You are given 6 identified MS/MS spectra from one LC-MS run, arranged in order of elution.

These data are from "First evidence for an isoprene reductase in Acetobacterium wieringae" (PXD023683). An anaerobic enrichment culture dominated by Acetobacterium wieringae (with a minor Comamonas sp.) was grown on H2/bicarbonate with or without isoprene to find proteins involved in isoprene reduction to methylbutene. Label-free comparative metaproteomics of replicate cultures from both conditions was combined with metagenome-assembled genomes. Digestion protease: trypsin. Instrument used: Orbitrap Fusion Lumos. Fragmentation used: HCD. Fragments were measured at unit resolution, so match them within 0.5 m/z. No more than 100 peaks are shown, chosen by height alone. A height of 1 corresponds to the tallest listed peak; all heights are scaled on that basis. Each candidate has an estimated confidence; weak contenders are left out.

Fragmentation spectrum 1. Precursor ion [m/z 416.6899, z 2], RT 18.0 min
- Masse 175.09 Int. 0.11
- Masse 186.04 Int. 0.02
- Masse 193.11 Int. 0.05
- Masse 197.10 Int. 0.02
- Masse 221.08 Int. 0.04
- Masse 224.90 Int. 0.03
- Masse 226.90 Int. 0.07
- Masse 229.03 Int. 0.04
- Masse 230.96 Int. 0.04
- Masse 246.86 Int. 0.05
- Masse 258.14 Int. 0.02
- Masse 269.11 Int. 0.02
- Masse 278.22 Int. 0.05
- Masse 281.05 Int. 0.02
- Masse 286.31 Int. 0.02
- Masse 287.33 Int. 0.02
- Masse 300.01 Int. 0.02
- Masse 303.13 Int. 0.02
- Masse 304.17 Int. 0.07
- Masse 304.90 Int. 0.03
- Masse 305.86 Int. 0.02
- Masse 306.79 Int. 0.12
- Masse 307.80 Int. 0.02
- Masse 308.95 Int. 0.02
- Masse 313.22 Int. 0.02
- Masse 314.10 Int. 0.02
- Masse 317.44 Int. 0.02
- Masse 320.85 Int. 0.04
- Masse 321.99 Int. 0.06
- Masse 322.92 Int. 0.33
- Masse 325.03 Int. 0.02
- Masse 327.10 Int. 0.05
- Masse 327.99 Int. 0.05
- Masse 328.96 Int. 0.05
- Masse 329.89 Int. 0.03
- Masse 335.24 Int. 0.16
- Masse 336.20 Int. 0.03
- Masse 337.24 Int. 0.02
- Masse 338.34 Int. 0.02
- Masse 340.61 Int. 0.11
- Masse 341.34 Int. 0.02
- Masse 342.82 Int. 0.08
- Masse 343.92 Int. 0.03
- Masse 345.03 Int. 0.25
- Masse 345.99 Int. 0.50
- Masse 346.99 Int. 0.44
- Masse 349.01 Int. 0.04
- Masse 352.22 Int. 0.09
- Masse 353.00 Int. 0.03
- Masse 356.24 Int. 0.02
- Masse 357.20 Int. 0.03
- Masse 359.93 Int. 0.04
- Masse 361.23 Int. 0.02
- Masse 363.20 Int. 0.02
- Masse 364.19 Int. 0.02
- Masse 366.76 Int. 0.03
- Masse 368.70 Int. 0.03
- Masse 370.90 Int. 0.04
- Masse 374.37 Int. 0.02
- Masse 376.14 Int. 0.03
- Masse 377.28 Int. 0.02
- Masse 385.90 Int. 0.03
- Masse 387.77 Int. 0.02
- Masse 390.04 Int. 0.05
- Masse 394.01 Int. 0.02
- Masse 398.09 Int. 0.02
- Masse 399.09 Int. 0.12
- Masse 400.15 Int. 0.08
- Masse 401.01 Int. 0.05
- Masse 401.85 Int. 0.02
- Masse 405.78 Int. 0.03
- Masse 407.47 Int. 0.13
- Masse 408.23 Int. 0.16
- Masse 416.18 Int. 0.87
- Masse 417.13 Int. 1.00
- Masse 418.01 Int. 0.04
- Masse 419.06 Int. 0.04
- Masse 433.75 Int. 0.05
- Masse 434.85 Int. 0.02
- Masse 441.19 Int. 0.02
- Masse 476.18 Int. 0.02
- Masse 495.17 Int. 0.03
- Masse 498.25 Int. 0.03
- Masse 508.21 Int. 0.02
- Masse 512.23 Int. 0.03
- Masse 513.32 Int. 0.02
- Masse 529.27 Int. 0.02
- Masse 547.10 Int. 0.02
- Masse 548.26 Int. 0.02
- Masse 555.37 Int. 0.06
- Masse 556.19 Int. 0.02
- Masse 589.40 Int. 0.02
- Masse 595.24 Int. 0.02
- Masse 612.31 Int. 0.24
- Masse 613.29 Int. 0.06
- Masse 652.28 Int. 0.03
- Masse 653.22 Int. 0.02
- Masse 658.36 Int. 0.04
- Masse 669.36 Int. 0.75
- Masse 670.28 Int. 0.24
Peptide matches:
1. YGGGGHER, secure
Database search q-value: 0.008
Peak assignments: 175.09 = y1; 193.11 = a2; 221.08 = b2; 304.17 = y2; 306.79 = y6^2; 335.24 = b4 or y7^2; 441.19 = y3; 498.25 = y4; 529.27 = b6; 555.37 = y5; 556.19 = y5 13C; 612.31 = y6; 613.29 = y6 13C; 658.36 = b7; 669.36 = y7; 670.28 = y7 13C

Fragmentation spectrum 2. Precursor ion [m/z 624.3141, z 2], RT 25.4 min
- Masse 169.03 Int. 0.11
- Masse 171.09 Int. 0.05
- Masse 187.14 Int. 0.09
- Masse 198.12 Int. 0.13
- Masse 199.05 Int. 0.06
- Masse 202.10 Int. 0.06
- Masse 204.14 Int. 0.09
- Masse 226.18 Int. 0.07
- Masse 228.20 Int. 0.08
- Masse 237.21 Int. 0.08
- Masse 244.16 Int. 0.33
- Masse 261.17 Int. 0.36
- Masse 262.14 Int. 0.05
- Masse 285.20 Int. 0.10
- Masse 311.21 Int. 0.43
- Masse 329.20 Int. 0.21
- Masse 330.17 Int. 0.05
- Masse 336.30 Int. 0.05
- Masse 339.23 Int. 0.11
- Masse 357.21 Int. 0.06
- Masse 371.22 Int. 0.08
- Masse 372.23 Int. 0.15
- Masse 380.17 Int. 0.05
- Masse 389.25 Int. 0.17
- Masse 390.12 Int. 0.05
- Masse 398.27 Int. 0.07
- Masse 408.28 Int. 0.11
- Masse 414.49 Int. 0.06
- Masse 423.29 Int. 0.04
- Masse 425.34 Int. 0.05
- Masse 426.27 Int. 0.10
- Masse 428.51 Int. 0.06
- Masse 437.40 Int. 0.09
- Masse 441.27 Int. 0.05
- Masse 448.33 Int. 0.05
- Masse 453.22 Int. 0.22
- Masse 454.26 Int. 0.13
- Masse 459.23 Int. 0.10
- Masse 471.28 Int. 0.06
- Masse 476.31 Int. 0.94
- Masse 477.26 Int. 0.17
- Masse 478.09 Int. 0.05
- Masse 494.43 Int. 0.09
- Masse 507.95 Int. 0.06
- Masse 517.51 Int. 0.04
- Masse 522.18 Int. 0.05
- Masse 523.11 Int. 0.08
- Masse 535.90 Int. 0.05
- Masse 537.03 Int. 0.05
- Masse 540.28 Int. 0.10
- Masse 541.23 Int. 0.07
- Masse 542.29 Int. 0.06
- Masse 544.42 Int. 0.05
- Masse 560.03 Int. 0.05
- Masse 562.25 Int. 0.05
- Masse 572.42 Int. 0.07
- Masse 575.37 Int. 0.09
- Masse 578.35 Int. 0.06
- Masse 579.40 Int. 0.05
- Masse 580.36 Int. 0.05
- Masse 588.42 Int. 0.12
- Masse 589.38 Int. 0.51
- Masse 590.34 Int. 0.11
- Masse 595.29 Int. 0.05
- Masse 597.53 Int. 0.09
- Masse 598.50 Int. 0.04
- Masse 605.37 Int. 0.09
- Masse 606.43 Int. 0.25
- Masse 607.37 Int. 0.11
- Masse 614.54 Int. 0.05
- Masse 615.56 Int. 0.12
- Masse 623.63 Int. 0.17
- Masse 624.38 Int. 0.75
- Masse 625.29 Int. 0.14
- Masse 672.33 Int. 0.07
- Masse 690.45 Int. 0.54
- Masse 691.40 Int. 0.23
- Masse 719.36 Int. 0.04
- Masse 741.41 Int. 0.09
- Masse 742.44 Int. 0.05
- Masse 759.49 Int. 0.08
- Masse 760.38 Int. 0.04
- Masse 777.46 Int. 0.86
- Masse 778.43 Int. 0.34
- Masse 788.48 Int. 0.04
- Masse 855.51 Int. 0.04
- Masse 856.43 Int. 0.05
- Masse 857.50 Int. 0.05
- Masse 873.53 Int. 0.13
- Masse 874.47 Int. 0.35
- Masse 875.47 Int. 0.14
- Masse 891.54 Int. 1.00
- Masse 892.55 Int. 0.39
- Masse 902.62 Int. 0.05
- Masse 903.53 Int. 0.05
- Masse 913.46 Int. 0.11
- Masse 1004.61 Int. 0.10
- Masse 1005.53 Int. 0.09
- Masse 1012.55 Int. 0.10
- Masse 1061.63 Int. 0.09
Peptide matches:
1. EGGLNSTISQGGK, secure
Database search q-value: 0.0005
Peak assignments: 169.03 = b2-H2O; 187.14 = b2; 204.14 = y2; 226.18 = b3-H2O; 244.16 = b3; 261.17 = y3; 329.20 = a4; 339.23 = b4-H2O; 357.21 = b4; 371.22 = y4-H2O; 372.23 = y4-NH3; 389.25 = y4; 390.12 = y4 13C; 453.22 = b5-H2O; 459.23 = y5-NH3; 471.28 = b5; 476.31 = y5; 477.26 = y5 13C; 540.28 = b6-H2O; 572.42 = y6-NH3; 589.38 = y6; 590.34 = y6 13C; 615.56 = prec-H2O^2; 672.33 = y7-H2O; 690.45 = y7; 691.40 = y7 13C; 759.49 = y8-H2O; 777.46 = y8; 778.43 = y8 13C; 873.53 = y9-H2O; 874.47 = y9-NH3; 875.47 = y9-NH3 13C; 891.54 = y9; 892.55 = y9 13C; 1004.61 = y10; 1061.63 = y11

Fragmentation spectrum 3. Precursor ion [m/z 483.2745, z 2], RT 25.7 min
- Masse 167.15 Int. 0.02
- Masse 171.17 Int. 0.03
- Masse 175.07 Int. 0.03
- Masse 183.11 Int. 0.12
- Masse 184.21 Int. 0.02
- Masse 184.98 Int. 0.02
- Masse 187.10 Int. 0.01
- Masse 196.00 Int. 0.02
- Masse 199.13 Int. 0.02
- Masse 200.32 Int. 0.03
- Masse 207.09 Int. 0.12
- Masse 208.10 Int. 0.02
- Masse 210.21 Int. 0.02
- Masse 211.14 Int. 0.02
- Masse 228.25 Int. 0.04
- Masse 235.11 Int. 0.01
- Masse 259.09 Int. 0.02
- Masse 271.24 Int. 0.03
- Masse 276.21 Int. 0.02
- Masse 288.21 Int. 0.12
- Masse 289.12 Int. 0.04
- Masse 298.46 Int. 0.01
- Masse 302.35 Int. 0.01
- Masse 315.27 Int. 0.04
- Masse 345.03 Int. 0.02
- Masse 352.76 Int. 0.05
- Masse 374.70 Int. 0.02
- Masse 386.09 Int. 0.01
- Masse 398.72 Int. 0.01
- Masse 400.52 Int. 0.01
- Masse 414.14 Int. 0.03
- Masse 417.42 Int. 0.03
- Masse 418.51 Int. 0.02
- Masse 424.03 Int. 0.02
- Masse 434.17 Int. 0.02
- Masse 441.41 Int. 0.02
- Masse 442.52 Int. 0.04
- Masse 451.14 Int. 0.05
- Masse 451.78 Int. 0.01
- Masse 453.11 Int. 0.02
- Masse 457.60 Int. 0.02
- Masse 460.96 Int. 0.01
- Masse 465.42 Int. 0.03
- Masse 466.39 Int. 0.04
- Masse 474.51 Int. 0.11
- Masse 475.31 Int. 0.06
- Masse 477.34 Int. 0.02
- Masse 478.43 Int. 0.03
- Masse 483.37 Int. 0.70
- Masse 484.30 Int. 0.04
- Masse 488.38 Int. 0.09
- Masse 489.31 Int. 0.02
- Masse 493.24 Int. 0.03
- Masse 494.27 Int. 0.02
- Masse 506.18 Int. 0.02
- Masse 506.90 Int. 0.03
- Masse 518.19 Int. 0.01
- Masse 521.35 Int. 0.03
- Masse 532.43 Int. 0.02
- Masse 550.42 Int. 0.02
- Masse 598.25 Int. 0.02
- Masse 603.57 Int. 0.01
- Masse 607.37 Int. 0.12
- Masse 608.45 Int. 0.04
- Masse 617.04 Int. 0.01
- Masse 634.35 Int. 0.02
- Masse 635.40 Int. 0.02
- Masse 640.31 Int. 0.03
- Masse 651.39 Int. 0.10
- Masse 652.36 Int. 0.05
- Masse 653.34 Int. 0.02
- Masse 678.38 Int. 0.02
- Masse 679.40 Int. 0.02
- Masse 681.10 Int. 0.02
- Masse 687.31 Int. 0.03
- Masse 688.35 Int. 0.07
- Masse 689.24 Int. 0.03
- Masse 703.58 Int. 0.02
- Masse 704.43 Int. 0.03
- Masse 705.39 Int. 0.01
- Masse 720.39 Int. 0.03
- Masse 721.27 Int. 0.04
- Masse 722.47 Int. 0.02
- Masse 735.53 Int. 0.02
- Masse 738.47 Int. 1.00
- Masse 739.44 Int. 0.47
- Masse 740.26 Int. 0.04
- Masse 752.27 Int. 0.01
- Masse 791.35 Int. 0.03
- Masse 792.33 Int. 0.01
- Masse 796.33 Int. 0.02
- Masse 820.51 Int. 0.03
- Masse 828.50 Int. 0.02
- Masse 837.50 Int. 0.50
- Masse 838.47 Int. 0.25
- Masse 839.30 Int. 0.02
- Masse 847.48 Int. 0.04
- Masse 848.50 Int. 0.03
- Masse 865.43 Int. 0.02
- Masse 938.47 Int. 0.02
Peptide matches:
1. KVSYAELR, secure
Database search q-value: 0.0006
Peak assignments: 175.07 = y1; 210.21 = b2-H2O; 211.14 = b2-NH3; 228.25 = b2; 271.24 = y2-NH3; 288.21 = y2; 315.27 = b3; 417.42 = y3; 474.51 = prec-H2O^2; 478.43 = b4; 488.38 = y4; 489.31 = y4 13C; 521.35 = a5; 634.35 = y5-NH3; 651.39 = y5; 652.36 = y5 13C; 678.38 = b6; 720.39 = y6-H2O; 738.47 = y6; 739.44 = y6 13C; 820.51 = y7-NH3; 837.50 = y7; 838.47 = y7 13C

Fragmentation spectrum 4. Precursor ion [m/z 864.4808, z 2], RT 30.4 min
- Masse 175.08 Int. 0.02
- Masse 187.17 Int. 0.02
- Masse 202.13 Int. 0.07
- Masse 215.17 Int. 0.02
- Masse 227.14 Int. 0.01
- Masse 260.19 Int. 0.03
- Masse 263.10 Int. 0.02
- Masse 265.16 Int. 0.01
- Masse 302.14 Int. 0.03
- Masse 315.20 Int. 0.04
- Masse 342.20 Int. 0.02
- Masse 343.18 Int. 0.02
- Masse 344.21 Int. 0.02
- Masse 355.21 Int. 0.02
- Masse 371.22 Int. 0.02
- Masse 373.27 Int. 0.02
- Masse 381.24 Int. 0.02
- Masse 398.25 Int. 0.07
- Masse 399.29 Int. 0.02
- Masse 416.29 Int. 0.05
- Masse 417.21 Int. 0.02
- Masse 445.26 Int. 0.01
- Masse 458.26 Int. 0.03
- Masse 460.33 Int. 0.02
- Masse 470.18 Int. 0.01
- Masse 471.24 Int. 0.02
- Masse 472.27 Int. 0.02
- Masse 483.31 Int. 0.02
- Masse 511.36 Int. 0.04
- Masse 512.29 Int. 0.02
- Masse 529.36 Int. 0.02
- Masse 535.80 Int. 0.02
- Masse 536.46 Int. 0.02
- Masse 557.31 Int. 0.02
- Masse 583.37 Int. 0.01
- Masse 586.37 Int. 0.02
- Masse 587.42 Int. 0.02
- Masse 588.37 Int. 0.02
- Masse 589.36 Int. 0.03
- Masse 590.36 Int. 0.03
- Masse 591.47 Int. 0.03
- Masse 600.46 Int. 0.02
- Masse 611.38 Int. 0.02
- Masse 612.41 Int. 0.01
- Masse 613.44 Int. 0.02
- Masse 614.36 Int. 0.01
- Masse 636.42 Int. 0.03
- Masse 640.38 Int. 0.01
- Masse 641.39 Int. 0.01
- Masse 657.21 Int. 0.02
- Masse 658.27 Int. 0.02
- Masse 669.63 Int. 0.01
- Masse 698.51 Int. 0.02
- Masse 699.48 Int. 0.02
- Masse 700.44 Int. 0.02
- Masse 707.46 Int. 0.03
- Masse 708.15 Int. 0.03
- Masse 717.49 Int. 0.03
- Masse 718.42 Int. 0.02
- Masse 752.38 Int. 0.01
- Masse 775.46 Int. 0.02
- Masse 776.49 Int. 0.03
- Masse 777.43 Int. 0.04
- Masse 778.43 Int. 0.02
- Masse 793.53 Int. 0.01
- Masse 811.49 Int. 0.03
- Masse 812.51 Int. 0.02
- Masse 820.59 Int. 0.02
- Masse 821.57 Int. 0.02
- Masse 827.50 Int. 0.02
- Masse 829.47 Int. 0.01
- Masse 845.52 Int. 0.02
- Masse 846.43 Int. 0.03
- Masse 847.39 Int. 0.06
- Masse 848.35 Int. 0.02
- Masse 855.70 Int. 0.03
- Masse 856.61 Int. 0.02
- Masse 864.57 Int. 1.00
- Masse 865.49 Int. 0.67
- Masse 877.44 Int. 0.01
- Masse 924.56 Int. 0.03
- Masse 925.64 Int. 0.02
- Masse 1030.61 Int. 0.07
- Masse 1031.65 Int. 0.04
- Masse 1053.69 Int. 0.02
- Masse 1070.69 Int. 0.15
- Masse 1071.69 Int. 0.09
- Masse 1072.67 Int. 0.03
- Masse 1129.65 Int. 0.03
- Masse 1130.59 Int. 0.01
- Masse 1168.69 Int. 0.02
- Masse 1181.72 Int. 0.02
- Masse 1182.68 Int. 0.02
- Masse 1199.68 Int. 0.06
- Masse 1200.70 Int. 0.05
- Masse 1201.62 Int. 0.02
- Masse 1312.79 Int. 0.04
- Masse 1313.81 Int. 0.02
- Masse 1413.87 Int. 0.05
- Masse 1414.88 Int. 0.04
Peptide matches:
1. SNITIEPQKQESLLK, secure
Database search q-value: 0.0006
Peak assignments: 202.13 = b2; 260.19 = y2; 315.20 = b3; 373.27 = y3; 398.25 = b4-H2O; 416.29 = b4; 417.21 = b4 13C; 460.33 = y4; 511.36 = b5-H2O; 529.36 = b5; 589.36 = y5; 600.46 = y10^2; 640.38 = b6-H2O; 658.27 = b6; 707.46 = y12^2; 717.49 = y6; 718.42 = y6 13C; 827.50 = y7-H2O; 845.52 = y7; 855.70 = prec-H2O^2; 1070.69 = y9; 1071.69 = y9 13C; 1181.72 = y10-H2O; 1199.68 = y10; 1200.70 = y10 13C; 1312.79 = y11; 1313.81 = y11 13C; 1413.87 = y12; 1414.88 = y12 13C

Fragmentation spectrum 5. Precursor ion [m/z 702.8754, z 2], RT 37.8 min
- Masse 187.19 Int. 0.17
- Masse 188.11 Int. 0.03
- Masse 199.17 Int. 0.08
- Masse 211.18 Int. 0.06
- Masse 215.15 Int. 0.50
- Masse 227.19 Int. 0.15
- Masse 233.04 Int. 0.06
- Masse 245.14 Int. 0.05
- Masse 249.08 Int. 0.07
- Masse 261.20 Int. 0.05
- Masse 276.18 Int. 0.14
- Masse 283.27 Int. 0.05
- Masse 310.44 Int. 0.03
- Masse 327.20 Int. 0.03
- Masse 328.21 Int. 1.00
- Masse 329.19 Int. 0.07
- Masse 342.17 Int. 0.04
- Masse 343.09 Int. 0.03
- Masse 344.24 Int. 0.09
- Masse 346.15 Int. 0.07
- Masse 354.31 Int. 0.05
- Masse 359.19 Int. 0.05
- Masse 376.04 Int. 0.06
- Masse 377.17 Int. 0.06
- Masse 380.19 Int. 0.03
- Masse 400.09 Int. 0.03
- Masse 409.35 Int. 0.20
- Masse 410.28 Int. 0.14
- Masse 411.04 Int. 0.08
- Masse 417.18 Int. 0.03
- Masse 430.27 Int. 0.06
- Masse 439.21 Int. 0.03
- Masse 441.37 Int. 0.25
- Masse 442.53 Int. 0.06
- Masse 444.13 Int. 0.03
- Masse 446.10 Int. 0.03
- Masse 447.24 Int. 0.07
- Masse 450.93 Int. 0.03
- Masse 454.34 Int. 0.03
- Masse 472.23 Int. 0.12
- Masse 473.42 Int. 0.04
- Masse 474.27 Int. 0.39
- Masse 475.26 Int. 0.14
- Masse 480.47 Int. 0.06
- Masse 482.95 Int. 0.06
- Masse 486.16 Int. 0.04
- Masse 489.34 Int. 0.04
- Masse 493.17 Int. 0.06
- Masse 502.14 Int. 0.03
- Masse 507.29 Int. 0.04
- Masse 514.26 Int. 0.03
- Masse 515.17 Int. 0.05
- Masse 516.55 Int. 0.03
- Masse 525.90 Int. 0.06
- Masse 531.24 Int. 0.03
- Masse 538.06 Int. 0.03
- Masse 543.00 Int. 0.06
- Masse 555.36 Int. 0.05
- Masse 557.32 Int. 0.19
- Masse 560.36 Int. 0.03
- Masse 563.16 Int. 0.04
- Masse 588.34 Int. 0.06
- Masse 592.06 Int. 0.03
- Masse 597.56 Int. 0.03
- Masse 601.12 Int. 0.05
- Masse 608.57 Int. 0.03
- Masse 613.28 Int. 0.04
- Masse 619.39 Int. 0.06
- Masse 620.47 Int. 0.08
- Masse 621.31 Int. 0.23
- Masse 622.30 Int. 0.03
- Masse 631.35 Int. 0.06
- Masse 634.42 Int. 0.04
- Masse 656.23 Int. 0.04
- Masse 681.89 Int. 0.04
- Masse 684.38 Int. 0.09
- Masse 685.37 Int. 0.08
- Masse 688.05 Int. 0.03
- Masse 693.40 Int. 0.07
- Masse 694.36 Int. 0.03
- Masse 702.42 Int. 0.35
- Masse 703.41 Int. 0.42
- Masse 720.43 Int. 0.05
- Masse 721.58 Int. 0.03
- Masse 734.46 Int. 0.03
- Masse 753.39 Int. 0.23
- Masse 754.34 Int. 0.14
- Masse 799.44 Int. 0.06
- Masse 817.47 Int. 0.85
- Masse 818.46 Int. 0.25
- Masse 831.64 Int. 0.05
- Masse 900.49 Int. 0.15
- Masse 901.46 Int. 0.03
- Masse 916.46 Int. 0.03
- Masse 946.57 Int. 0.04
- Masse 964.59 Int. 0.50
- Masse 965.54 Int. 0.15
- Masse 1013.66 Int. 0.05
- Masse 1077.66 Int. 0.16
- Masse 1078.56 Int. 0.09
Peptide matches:
1. DVILFPTM(+15.99)KPID, secure
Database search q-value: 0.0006
Peak assignments: 187.19 = a2; 215.15 = b2; 328.21 = b3; 344.24 = y3; 409.35 = y7^2; 441.37 = b4; 442.53 = b4 13C; 454.34 = y4-H2O; 472.23 = y4; 473.42 = y4 13C; 560.36 = a5; 588.34 = b5; 619.39 = y5; 720.43 = y6; 799.44 = y7-H2O; 817.47 = y7; 818.46 = y7 13C; 946.57 = y8-H2O; 964.59 = y8; 965.54 = y8 13C; 1077.66 = y9; 1078.56 = y9 13C

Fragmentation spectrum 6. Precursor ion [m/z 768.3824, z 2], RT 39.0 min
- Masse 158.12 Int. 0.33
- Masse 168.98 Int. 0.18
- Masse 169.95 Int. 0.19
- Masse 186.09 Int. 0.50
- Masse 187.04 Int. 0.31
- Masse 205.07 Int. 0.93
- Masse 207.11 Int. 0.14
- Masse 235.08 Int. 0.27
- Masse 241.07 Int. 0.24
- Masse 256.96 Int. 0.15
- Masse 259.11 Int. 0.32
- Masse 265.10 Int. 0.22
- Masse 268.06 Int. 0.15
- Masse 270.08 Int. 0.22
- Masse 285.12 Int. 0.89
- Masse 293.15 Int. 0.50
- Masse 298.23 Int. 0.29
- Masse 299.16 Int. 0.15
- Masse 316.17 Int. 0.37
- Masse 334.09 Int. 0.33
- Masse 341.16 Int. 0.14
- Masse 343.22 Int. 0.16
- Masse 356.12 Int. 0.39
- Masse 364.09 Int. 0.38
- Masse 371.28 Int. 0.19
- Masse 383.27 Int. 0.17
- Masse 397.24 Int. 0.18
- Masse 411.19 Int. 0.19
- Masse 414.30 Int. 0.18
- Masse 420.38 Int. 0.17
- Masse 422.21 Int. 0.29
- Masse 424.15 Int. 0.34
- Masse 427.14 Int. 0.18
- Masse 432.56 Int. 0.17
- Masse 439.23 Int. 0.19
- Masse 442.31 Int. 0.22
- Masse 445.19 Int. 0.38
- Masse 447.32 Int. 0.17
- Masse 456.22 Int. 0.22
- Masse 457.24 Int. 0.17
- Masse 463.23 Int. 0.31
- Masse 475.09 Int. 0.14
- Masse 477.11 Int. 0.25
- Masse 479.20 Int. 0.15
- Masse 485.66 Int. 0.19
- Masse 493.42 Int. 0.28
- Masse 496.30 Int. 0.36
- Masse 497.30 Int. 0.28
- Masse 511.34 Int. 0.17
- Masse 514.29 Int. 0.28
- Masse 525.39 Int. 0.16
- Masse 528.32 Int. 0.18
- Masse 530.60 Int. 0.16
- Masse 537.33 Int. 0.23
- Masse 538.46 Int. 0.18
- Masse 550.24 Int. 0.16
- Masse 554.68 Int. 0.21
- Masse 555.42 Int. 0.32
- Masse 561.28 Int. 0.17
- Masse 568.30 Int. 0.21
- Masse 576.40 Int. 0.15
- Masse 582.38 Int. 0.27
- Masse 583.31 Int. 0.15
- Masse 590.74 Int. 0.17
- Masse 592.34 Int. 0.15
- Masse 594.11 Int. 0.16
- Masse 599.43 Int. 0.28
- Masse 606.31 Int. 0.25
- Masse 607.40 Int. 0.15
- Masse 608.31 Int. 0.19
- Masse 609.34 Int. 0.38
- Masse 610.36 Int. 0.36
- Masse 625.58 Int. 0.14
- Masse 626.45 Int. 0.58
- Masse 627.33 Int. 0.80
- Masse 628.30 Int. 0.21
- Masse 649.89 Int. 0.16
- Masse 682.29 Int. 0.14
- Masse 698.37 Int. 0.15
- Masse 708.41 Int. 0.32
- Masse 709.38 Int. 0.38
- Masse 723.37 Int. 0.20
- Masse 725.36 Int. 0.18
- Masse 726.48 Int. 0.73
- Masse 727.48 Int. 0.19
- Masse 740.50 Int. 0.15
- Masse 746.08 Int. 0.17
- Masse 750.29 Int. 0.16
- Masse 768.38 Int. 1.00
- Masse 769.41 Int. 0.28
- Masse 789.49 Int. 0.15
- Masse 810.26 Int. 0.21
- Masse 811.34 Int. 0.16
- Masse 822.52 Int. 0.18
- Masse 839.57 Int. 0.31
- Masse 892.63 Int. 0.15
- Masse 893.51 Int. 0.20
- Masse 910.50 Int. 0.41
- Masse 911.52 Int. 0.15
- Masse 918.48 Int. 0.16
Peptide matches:
1. NAVATGLVLAYEEGE, secure
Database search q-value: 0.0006
Peak assignments: 158.12 = a2; 168.98 = b2-NH3; 186.09 = b2; 205.07 = y2; 268.06 = b3-NH3; 285.12 = b3; 334.09 = y3; 356.12 = b4; 439.23 = b5-H2O; 457.24 = b5; 463.23 = y4; 514.29 = b6; 609.34 = b7-H2O; 627.33 = b7; 628.30 = b7 13C; 708.41 = b8-H2O; 726.48 = b8; 727.48 = b8 13C; 810.26 = y7; 839.57 = b9; 893.51 = b10-NH3; 910.50 = b10; 911.52 = b10 13C